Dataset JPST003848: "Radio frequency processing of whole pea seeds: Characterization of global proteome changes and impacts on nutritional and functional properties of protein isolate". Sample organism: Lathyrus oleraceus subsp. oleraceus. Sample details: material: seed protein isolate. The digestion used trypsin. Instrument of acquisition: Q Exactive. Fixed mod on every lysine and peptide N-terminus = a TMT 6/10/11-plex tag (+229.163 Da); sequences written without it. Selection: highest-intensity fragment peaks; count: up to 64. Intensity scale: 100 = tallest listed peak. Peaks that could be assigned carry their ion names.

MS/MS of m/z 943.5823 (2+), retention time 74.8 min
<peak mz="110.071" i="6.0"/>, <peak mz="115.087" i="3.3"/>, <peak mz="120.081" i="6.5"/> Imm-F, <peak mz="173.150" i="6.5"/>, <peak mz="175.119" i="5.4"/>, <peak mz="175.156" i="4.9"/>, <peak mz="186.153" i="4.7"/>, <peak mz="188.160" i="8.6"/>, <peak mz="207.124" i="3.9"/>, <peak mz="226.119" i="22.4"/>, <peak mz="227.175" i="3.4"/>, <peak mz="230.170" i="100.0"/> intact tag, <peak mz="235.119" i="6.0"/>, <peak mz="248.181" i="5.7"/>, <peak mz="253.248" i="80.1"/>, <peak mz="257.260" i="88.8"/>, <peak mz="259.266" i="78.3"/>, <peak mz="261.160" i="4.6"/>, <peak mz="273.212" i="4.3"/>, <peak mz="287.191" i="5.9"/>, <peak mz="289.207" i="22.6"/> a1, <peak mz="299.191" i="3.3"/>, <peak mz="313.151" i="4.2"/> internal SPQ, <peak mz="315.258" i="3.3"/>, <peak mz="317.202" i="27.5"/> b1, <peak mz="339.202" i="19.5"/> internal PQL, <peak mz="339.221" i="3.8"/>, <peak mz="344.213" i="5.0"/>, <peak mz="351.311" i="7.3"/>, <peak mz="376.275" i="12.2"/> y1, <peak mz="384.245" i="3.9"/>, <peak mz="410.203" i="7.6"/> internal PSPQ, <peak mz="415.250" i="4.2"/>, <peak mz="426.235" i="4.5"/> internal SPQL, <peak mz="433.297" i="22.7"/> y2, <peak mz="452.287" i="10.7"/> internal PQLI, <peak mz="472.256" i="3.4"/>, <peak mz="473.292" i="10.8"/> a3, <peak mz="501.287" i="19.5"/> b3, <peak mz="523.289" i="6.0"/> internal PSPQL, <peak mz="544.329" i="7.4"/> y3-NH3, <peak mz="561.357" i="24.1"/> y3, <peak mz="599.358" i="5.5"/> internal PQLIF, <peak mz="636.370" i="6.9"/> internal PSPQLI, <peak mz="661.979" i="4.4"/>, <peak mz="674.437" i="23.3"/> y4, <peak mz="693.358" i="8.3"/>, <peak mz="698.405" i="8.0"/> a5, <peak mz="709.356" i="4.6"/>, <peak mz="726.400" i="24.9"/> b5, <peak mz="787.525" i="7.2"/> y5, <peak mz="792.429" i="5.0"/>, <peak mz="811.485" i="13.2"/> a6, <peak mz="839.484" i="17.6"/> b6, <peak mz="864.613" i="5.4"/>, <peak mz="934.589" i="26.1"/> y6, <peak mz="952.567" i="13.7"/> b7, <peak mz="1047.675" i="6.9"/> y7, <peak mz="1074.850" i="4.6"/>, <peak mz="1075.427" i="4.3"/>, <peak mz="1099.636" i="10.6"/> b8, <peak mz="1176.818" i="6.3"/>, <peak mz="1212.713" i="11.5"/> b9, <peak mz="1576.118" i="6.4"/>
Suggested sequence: SPSPQLIFIIQGK
Assignment confidence: 0.99
Other possibilities: none close
Monoisotopic mass: 1885.1443 Da
Share of listed intensity explained: 53%
Bonds covered: 10 of 12
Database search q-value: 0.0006
Precursor neutral mass: 1885.150 Da
Cleavage: one end was not made by the enzyme
Order not fixed by the main ion series: P2-S3, P4-Q5